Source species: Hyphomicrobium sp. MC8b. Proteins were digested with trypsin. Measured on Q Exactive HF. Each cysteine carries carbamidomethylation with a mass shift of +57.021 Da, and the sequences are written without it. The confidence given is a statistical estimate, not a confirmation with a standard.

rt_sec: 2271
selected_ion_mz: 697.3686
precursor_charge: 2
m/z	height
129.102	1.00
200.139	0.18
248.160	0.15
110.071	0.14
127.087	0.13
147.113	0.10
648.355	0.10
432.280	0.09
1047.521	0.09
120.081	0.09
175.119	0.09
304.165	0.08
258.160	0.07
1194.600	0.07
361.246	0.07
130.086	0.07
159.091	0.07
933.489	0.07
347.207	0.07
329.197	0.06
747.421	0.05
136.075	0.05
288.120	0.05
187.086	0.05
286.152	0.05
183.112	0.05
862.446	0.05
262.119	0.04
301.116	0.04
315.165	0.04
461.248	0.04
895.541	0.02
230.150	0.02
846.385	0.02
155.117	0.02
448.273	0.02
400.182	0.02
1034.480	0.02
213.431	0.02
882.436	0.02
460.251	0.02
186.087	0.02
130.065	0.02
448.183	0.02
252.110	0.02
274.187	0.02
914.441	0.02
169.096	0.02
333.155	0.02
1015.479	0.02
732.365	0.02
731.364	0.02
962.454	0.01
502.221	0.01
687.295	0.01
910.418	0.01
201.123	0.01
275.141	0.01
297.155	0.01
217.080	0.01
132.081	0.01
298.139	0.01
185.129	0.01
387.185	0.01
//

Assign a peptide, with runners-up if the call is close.
AKFNGDISEALTK
Confidence: high, 99%

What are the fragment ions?
120.081  Imm-F
129.102  y1-18
130.086  y1-17
147.113  y1
183.112  b2-17
200.139  b2
230.150  y2-18
248.160  y2
288.120  int(SEA)
329.197  b3-18
347.207  b3
361.246  y3
400.182  int(NGDI)
432.280  y4
461.248  b4
648.355  y6
933.489  y9
962.454  b9
1015.479  b10-18
1047.521  y10
1194.600  y11

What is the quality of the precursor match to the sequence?
The computed m/z is 697.3697; the error is therefore -1.6 ppm.

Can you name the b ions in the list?
b2, b3, b4 and b9.